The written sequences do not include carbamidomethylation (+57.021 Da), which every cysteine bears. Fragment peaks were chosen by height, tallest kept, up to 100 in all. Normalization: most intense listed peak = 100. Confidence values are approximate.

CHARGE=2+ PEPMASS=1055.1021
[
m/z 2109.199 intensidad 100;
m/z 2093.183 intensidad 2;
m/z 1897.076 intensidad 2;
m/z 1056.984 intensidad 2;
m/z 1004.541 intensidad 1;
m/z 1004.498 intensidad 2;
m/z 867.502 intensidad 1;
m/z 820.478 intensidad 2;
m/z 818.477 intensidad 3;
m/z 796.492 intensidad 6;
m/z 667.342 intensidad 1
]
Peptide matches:
  LVNQEVLADPLVPPQLTIK and a sodium ion in place of a proton (+21.982 Da), position not fixed by the fragments: 40%
Neutral mass: 2108.190 Da
What each peak is: 796.492 [y7] | 867.502 [b8] | 1004.498 [b9] | 1897.076 [y17] | 2109.199 [p]

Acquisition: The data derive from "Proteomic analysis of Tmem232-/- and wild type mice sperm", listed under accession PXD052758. Sampled organism(s): Mus musculus. Experimental condition: material: sperm from caudal epididymis; time: 8 weeks old; multiplexed genotypes: Tmem232 knockout and wild type. Peptides were produced with trypsin as the protease. The mass spectrometer was timsTOF Pro. Fragment peaks have been charge-reduced to 1+ wherever their charge could be determined.